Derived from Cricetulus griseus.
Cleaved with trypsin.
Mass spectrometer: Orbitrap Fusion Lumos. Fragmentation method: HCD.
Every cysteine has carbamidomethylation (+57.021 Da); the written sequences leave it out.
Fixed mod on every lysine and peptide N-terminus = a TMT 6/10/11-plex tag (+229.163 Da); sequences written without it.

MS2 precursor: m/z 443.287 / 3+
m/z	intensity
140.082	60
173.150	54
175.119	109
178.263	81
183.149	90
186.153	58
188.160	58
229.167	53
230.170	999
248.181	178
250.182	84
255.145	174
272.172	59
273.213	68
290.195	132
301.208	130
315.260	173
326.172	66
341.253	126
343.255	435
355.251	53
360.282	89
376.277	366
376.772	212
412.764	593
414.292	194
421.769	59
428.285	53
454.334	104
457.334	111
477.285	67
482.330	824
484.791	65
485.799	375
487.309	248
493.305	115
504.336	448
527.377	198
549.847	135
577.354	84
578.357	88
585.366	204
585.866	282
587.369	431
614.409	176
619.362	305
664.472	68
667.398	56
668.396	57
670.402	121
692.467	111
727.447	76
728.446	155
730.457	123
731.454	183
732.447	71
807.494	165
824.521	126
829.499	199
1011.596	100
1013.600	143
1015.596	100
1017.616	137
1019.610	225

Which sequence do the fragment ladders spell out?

Taking the precursor at m/z 443.287 with its charge of 3+, we get a neutral mass of 1326.839 Da.

In the y series, reading runs from the C-terminus and begins at water plus a proton (19.018):
y1 376.277: +357.259 = K(+229.16)
y2 504.336: +128.059 = Q
y3 619.362: +115.026 = D
y4 732.447: +113.085 = L/I
y5 829.499: +97.052 = P
Final y -> MH+: 498.35 = possibly L/I + R, after taking off the terminal +229.16

b ladder as read from the N-terminus, with a proton (1.007) as the base:
b1 343.255: +342.248 = L/I with the terminal +229.16
b? 824.521: +481.266 = a gap that this step does not resolve
Delta mass, final b ion to full peptide (MH+ minus water): 485.31 = possibly K(+229.16) + Q

Given the precursor mass, the b ion at 343.255 and the y ion at 829.499 break bonds that are 156.10 apart: R

The matching sequence is LRPLDQK, which has a calculated mass of 1326.839 Da. The mass differences alone cannot distinguish L from I.

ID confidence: 99%
Fragment matches: y_1 = 376.28, y_2 = 504.34, y_3 = 619.36, y_4 = 732.45, y_5 = 829.50, y_6^2+ = 493.31, b_1 = 343.26, b_2^2+ = 250.18, b_4^2+ = 355.25, b_5 = 824.52, b_5^2+ = 412.76, y_2-17 = 487.31, y_6-17^2+ = 484.79, b_2-17 = 482.33, b_3-17^2+ = 290.20, b_4-17 = 692.47, b_5-17 = 807.49, a_1 = 315.26, PLD internal = 326.17, whole tag = 230.17